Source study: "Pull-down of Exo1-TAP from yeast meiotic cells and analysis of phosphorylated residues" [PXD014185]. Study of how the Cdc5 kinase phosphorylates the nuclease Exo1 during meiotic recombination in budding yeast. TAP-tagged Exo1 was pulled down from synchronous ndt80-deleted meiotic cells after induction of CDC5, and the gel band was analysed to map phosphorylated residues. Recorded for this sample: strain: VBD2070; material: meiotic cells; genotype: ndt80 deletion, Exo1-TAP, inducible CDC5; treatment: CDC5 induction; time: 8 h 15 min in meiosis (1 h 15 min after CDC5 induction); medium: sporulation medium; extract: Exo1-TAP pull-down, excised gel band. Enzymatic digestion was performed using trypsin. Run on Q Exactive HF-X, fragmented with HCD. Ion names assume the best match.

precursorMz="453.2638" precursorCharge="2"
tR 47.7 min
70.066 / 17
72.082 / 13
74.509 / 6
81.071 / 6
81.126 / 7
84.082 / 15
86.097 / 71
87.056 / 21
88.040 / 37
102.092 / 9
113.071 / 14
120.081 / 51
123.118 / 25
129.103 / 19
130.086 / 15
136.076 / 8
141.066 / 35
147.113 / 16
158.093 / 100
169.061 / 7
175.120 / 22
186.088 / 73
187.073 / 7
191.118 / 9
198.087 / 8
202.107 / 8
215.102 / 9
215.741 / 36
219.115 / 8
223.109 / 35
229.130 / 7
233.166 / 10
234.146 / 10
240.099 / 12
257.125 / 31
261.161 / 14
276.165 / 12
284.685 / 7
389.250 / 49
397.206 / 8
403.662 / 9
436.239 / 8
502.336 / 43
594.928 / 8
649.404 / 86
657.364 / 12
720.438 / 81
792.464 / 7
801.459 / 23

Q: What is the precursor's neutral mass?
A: 904.513 Da; that is (m/z − 1.00728) times 2.

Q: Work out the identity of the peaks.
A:
* 86.097 = imm. L/I
* 87.056 = a1+
* 120.081 = imm. F
* 158.093 = a2+
* 169.061 = b2-NH3+
* 175.120 = y1+
* 186.088 = b2+
* 191.118 = internal AF-CO
* 219.115 = internal AF
* 229.130 = a3+
* 233.166 = internal FL-CO
* 240.099 = b3-NH3+
* 257.125 = b3+
* 261.161 = internal FL
* 276.165 = y2+
* 389.250 = y3+
* 502.336 = y4+
* 649.404 = y5+
* 720.438 = y6+

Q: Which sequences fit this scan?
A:
* NAAFLITR (0.99)

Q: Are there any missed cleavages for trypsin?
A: Zero missed sites.

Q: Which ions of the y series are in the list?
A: y1, y2, y3, y4, y5 and y6.

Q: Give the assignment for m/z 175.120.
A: m/z 175.120: y1+, the last residue (R), charge 1+.

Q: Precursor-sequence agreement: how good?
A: The error is 0.0 ppm relative to the theoretical m/z of 453.2638.